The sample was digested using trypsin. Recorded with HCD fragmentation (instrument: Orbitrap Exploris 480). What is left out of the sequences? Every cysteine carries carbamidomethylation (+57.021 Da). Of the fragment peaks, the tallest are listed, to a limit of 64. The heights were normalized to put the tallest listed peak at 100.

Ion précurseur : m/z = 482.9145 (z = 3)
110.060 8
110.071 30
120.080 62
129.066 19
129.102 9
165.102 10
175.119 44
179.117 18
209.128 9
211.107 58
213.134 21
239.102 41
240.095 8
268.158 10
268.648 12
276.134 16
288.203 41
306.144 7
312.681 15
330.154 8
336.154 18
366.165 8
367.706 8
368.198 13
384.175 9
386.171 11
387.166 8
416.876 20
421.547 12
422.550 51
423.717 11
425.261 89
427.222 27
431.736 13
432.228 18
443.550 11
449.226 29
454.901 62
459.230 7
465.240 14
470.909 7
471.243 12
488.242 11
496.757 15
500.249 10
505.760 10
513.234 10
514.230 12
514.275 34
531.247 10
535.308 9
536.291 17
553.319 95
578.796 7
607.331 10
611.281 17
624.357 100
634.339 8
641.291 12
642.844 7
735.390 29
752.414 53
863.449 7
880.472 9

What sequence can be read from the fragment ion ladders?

Neutral mass 1445.722 Da (precursor m/z 482.9145, 3+).

With water plus a proton (19.018) as the starting point, the y ladder from the C-terminus reads:
y1 175.119: +156.101 = R
y2 288.203: +113.084 = L/I
y3 425.261: +137.058 = H
y4 553.319: +128.058 = Q
y5 624.357: +71.038 = A
y6 752.414: +128.057 = Q
y7 880.472: +128.058 = Q
Last y -> MH+ (whole peptide): 566.26 = a gap that this step does not resolve

Together the steps give [566.26]QQAQHLR, with each open stretch written as its mass. I and L are not distinguished.

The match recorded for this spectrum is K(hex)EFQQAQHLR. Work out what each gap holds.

K(hex)EF accounts for the 566.26 gap (calc. 566.259).
Its calculated mass is 1445.726 Da, and the precursor gives 1445.722.

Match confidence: 90%
Identified fragments:
ion	m/z
imm. H	110.07
imm. F	120.08
y1	175.12
y3++	213.13
y4-NH3++	268.65
internal FQ	276.13
y2	288.20
y5++	312.68
y6-NH3++	368.20
y3	425.26
y7-NH3++	432.23
y8-NH3++	505.76
y8++	514.28
y4-H2O	535.31
y4-NH3	536.29
y4	553.32
y9++	578.80
y5-NH3	607.33
y5	624.36
y6-NH3	735.39
y6	752.41
y7-NH3	863.45
y7	880.47